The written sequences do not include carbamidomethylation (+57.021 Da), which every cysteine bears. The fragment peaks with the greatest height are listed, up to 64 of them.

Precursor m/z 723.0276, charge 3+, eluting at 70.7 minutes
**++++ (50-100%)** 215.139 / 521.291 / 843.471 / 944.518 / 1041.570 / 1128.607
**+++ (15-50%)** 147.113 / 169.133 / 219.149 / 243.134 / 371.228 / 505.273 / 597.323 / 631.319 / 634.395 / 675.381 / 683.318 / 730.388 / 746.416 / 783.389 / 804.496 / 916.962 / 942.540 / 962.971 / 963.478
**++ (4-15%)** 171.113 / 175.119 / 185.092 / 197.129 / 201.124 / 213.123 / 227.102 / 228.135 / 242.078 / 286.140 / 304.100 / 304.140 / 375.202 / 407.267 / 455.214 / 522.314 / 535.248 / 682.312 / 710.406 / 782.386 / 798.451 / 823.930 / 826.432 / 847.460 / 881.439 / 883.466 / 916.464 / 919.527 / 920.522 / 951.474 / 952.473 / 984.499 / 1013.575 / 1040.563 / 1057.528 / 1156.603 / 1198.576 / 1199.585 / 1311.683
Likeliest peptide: IEYDAYRTDLEELNLGPR
ID confidence: fairly high
Close rivals: n/a
Chemical formula: C95H147N25O33; Mass error: +0.8 ppm; Intensity explained: 16%; Cleavages seen: 6 of 17; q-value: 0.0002; Organism: Bos taurus; Precursor neutral mass: 2166.061 Da; Stretches of unproven order: I1-E2, A5-D9, L10-E11, E12-P17
Fragment assignments:
175.119  y1
215.139  a2
243.134  b2
798.451  y7
823.930  y14^2
881.439  y15^2
962.971  y16^2
963.478  y16^2 iso1
1040.563  y9

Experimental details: Sample source (organism): Bos taurus. Protease used: trypsin. Fragment spectra were generated by HCD and measured on Q Exactive HF.